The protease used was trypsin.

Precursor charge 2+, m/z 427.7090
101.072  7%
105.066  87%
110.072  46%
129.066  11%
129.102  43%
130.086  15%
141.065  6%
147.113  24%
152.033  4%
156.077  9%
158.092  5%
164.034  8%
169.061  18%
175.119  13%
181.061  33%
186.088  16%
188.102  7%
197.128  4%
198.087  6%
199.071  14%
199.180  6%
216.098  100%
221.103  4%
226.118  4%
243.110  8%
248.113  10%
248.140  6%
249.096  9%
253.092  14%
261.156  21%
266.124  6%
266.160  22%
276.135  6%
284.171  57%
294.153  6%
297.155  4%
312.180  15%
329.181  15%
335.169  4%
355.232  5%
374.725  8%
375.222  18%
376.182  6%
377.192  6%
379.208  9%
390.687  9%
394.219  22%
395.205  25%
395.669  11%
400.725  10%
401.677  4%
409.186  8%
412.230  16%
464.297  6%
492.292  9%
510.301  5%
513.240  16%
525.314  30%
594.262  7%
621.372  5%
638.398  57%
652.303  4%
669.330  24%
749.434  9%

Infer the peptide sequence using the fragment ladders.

Given a precursor m/z of 427.7090 and a charge of 2+, the neutral mass equals 853.403 Da.

y series | from C-terminus | start H2O + H+ (19.018):
y1 147.113: +128.095 = K
y2 261.156: +114.043 = N
y3 376.182: +115.026 = D
y4 513.240: +137.058 = H
y(n) 669.330: +156.090 = possibly R, or G + V
From: last y ion; to: whole peptide (MH+); difference: 185.08 = possibly A + N, or G + Q

b fragments, read from the N-terminus, starting with one proton (1.007):
b2 186.088: +185.081 = possibly A + N, or G + Q
b3 243.110: +57.022 = G
b(n) 594.262: +351.152 = a gap of unknown composition
The gap from the last b ion to the whole peptide (MH+, less water) is 242.14, which corresponds to possibly E + L/I, or K + N

b 243.110 plus y 513.240 differs from the neutral mass plus two protons by 99.07 = V

What the steps support is (185.081 Da)GVHDNK; they leave the rest open.

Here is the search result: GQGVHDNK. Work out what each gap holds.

185.081 Da is GQ, whose residues add up to 185.080.
Total: 853.404 Da calculated, 853.403 Da from the precursor.

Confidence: near certain, 99%
Peak labels: 147.113 y1, 261.156 y2, 376.182 y3, 513.240 y4, 669.330 y6, 335.169 y6++, 186.088 b2, 243.110 b3, 594.262 b6, 129.102 y1-H2O, 130.086 y1-NH3, 652.303 y6-NH3, 390.687 y7-NH3++, 169.061 b2-NH3, 158.092 a2, 294.153 internal GVH, 101.072 imm. Q, 110.072 imm. H